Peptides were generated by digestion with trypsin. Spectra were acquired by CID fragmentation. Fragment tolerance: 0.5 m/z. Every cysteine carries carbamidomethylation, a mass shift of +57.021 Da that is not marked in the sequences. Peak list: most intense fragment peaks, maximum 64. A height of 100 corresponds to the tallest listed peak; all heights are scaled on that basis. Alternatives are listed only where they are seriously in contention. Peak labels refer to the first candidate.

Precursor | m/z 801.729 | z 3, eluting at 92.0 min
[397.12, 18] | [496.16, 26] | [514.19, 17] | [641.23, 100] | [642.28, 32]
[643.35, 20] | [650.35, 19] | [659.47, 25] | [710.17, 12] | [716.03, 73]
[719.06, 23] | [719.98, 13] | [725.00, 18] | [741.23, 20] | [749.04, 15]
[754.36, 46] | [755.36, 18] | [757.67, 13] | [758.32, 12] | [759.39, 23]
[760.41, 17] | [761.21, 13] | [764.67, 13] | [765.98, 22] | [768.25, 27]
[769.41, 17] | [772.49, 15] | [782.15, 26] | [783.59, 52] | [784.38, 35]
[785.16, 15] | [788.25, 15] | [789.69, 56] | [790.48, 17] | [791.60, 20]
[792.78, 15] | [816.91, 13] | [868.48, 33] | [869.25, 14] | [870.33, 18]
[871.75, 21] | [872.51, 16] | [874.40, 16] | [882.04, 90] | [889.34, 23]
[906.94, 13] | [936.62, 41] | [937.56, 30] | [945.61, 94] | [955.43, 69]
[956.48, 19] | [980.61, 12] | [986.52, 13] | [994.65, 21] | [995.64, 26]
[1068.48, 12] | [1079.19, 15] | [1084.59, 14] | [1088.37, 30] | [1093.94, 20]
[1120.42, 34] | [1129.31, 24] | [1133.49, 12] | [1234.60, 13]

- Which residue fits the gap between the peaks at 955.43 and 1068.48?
  It works out to 113.05, which fits leucine or isoleucine (L/I) (residue mass 113.08).

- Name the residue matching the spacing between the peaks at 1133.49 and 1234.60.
  A difference of 101.11 is observed; it matches threonine (T), residue mass 101.05.

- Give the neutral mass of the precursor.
  The value is 2402.165 Da, the product of (m/z − 1.00728) and 3.

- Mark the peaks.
  397.12 b3-H2O+
496.16 b4-H2O+
514.19 b4+
641.23 y5+
642.28 y5+ isotope
716.03 b12-H2O++
725.00 b12++
754.36 y6+
755.36 y6+ isotope
758.32 b6-H2O+ or y13++
768.25 b13++
868.48 y7+
882.04 b15++
889.34 b7+
945.61 y16++
955.43 y8+
956.48 y8+ isotope
1068.48 y9+
1084.59 b18-H2O++
1088.37 y18++
1093.94 b18++
1133.49 b9+
1234.60 b10+

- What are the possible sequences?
  EVWVFDIDETTLSNLPYYAK - very strong, 99%

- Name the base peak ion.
  It is y5+ at m/z 641.23: the last 5 residues (PYYAK), charge 1+.

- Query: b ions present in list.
  b4, b7, b9, b10, b12, b13, b15 and b18.

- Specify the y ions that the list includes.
  y5, y6, y7, y8, y9, y16 and y18.